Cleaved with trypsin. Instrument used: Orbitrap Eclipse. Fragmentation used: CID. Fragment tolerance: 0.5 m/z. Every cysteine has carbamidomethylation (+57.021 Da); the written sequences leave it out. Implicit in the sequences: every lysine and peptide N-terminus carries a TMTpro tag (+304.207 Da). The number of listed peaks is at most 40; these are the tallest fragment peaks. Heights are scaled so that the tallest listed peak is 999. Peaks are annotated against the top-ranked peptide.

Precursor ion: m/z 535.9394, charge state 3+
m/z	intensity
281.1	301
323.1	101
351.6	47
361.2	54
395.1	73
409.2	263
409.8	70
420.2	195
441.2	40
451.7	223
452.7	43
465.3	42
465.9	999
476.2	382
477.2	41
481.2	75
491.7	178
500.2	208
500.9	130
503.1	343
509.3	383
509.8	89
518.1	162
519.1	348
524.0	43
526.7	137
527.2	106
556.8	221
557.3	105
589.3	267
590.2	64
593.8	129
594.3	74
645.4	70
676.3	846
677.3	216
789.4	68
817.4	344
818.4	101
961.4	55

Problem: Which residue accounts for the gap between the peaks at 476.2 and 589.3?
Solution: The distance between the peaks is 113.1, which fits the residue mass of leucine or isoleucine (L/I), 113.1.

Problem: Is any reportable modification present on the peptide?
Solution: The answer is no.

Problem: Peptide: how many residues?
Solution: It contains 12 residues.

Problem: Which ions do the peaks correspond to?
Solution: 361.2 [y3], 395.1 [y7 2+], 409.2 [b5 2+], 420.2 [b1], 465.9 [b6 2+], 476.2 [y4], 477.2 [y4 iso1], 481.2 [y9 2+], 500.2 [b7-H2O 2+ or b2-NH3], 509.3 [b7 2+], 556.8 [b8-H2O 2+], 589.3 [y5], 590.2 [y5 iso1], 593.8 [y11 2+], 645.4 [b3], 676.3 [y6], 677.3 [y6 iso1], 789.4 [y7], 817.4 [b5], 818.4 [b5 iso1], 961.4 [y9]

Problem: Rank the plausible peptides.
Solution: DPQGDISLDDAR (99%)

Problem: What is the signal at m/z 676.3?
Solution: The m/z 676.3 peak is y6, meaning the last 6 residues (SLDDAR), charge 1+.

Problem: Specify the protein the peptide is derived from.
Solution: ABC transporter ATP-binding protein (KY5_1710c, A0A291Q5C0), residues 39 to 50.

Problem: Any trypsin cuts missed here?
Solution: Zero.